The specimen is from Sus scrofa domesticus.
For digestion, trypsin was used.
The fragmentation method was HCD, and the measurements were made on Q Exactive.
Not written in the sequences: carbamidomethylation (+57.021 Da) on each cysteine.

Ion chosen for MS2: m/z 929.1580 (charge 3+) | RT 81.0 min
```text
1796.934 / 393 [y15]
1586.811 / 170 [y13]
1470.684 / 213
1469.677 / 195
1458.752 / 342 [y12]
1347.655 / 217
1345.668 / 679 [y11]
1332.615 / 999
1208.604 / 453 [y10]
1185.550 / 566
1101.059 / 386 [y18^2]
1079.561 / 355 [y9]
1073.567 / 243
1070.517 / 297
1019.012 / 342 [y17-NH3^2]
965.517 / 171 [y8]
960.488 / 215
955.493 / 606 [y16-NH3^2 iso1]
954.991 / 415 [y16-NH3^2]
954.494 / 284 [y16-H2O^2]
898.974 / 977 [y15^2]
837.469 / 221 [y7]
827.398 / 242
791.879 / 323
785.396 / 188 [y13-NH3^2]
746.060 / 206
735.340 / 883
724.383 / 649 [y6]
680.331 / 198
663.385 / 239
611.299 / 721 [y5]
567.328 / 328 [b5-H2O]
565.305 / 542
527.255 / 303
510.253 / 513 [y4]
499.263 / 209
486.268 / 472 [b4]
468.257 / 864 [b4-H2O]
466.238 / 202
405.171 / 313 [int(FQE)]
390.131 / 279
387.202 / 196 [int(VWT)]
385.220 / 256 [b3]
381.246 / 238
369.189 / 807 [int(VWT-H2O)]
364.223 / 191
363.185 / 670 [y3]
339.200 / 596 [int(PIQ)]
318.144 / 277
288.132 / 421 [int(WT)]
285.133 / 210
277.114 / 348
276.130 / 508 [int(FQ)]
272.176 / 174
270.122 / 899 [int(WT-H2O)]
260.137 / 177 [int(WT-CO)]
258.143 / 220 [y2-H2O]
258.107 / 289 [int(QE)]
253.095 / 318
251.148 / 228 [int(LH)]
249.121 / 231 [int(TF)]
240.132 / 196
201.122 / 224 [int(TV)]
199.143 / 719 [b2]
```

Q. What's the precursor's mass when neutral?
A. 2784.452 Da. Working: subtract the proton mass 1.00728 from the m/z, then multiply by 3.

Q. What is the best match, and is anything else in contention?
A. VVWTVFQEPIQLHENQILTFSEK, very strong, 99%